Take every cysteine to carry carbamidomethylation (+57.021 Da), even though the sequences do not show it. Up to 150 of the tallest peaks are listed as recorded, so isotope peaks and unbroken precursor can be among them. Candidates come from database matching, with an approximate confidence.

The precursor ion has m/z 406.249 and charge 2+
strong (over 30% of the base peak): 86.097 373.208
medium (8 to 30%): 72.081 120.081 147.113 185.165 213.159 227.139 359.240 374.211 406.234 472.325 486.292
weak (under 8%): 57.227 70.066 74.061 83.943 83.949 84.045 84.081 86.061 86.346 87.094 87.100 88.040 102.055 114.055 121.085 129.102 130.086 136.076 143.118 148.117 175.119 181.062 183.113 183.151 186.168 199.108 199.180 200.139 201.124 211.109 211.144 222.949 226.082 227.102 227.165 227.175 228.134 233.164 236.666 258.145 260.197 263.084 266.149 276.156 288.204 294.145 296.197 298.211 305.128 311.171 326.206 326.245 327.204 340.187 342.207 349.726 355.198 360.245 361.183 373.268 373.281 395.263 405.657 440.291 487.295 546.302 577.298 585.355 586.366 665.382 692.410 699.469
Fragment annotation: {"147.113": "y1 +K", "276.156": "y2 +E", "373.208": "y3 +P", "486.292": "y4 +I", "585.355": "y5 +V", "349.726": "y6^2 +L", "114.055": "b1 +[Acetyl]-A", "227.139": "b2 +L", "326.206": "b3 +V", "665.382": "b6 +IPE", "129.102": "y1-H2O", "130.086": "y1-NH3", "258.145": "y2-H2O", "355.198": "y3-H2O", "86.061": "a1", "298.211": "a3", "183.151": "int. IP-CO", "185.165": "int. LV-CO", "199.108": "int. PE-CO", "211.144": "int. IP", "213.159": "int. LV", "227.102": "int. PE", "326.245": "int. LVI", "340.187": "int. IPE", "70.066": "immonium P", "72.081": "immonium V", "84.045": "immonium E-H2O", "84.081": "immonium K-NH3", "86.097": "immonium L/I", "102.055": "immonium E", "87.100": "immonium L/I 13C", "148.117": "y1 13C", "186.168": "int. LV-CO 13C", "374.211": "y3 13C", "487.295": "y4 13C"}
Match: [Acetyl]-ALVIPEK (0.99)
Modifications: acetylation on the N-terminus
Chemical formula: C38H66N8O11
Calculated mass: 810.4851 Da

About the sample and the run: Sample species: Psylliodes chrysocephalus. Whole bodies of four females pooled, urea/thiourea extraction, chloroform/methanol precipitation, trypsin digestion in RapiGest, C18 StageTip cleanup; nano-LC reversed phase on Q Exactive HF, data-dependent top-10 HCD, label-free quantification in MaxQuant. Recorded for this sample: material: whole body, adult females (pool of 4). Proteins were subjected to digestion with trypsin. Fragmentation | HCD.